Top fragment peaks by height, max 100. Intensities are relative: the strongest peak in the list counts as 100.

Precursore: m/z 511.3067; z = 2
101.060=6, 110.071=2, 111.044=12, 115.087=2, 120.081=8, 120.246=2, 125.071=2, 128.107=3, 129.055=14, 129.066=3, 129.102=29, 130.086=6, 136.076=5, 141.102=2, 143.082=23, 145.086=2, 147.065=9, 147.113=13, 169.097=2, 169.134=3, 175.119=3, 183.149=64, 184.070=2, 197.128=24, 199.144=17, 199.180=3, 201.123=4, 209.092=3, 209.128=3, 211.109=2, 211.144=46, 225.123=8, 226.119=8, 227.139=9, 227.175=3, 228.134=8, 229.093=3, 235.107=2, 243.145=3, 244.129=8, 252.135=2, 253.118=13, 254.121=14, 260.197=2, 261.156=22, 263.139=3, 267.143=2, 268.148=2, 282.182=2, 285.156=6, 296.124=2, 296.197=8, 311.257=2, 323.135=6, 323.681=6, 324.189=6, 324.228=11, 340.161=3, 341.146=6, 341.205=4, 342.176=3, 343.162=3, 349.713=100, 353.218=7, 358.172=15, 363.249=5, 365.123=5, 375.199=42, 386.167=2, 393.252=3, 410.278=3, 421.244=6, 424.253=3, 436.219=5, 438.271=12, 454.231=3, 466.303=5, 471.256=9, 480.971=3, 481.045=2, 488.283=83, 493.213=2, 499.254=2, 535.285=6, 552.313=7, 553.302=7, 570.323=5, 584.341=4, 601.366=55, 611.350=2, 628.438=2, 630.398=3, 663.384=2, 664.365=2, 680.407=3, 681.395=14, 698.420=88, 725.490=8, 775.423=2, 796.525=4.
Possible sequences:
#1 (-17.03)-QIVPLLNNK [near certain, 99%]
Modified residues: cyclisation to pyroglutamate on the N-terminus | Calculated mass: 1020.5968 Da | Matched intensity: 69% | Bond coverage: 7 of 8 | Order taken from the database: Q1-I2
Assigned peaks: 129.102 -> y1-H2O | 130.086 -> y1-NH3 | 147.113 -> y1 | 183.149 -> internal PL-CO | 197.128 -> a2 | 199.180 -> internal LL-CO | 211.144 -> internal PL | 225.123 -> b2 | 227.175 -> internal LL | 228.134 -> internal LN | 229.093 -> internal NN | 243.145 -> y2-H2O | 244.129 -> y2-NH3 | 261.156 -> y2 | 296.197 -> a3 | 324.189 -> b3 | 324.228 -> internal PLL | 342.176 -> internal LNN | 349.713 -> y6++ | 358.172 -> y3-NH3 | 375.199 -> y3 | 393.252 -> a4 | 421.244 -> b4 | 438.271 -> internal PLLN | 471.256 -> y4-NH3 | 488.283 -> y4 | 552.313 -> internal PLLNN | 584.341 -> y5-NH3 | 601.366 -> y5 | 681.395 -> y6-NH3 | 698.420 -> y6

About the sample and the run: Origin (species): Drosophila melanogaster. Protease: trypsin. Recorded with HCD fragmentation (instrument: Q Exactive).